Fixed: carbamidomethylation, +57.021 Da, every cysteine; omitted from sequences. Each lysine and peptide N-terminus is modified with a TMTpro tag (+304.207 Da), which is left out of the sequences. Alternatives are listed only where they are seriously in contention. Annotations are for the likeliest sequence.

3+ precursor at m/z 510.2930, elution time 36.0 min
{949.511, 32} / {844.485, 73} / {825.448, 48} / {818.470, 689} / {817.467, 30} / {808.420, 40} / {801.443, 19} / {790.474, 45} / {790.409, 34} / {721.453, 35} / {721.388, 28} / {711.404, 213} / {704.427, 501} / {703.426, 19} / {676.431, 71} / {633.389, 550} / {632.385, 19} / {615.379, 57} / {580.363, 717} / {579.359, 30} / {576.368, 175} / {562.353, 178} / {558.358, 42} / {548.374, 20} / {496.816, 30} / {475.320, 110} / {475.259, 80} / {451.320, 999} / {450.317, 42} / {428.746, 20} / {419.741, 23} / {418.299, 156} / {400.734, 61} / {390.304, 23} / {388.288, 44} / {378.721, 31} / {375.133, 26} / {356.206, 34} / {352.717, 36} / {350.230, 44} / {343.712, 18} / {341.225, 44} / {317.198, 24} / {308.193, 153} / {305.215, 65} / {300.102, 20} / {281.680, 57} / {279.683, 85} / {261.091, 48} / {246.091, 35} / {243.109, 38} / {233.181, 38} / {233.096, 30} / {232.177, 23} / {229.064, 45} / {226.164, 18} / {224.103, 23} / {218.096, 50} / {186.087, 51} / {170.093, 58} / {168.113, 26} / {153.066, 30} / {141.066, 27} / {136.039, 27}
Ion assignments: {"y1": 451.320, "y1++": 226.164, "y2": 580.363, "y3": 711.404, "y3++": 356.206, "y4": 825.448, "b1": 418.299, "b2": 475.320, "b3": 576.368, "b4": 633.389, "b5": 704.427, "b6": 818.470, "b7": 949.511, "y2-H2O": 562.353, "y2-H2O++": 281.680, "y4-NH3": 808.420, "b3-H2O": 558.358, "b4-H2O": 615.379, "b6-NH3": 801.443, "a1": 390.304, "a3": 548.374, "a5": 676.431, "a6": 790.474, "int(AN)": 186.087, "int(NM-CO)": 218.096, "int(ME-CO)": 233.096, "int(GAN)": 243.109, "int(NM)": 246.091, "int(ME)": 261.091, "int(NME)": 375.133, "whole tag": 305.215}
Putative IDs:
  LGTGANMEK, high, 99%
Modifications: only the fixed ones
Elemental formula: C53[13C]14H115N13[15N]4O20S
Calculated mass: 1527.8576 Da
Error: -0.3 ppm
Intensity explained: 80%
Bonds covered: 8 of 8
Source protein: HECT domain E3 ubiquitin protein ligase 4 (Hectd4, E9Q2E4)

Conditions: organism=Mus musculus. The sample: extract: streptavidin-enriched biotinylated proteins; fraction: fraction 7. Enzyme used for proteolysis: trypsin. The peptide ions were fragmented by HCD.